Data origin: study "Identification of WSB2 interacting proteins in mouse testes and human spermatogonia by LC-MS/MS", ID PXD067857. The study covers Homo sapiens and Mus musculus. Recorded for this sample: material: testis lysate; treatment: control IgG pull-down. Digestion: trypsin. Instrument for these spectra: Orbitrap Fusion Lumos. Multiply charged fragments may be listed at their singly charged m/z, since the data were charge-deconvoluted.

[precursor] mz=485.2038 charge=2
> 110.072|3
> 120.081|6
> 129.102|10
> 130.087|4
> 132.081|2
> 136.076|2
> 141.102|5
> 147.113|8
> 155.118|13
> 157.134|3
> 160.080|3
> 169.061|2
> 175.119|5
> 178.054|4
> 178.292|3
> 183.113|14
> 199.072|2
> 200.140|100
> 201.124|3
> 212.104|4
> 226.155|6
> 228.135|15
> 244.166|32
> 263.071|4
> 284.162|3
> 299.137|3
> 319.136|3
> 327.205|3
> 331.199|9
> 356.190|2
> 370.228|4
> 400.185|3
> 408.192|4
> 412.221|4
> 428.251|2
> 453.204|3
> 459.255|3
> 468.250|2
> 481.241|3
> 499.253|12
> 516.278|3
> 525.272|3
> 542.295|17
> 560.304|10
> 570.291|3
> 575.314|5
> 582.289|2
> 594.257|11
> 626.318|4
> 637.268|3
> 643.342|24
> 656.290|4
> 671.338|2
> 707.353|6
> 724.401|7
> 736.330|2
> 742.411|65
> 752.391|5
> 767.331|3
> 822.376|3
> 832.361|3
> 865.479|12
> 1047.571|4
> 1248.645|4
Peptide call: M[Oxidation]DLGEC[Carbamidomethyl]TK (confidence 90%)
PTMs: oxidation on M1 and carbamidomethylation on C6
Error: -1.3 ppm
Share of listed intensity explained: 9%
Order not fixed by the main ion series: G4-E5, C6-T7
Labelled peaks: 129.102 = y1-H2O, 130.087 = y1-NH3, 147.113 = y1, 199.072 = b2-CH4SO, 263.071 = b2, 408.192 = y3, 453.204 = prec-CH4SO²⁺, 594.257 = y5, 822.376 = y7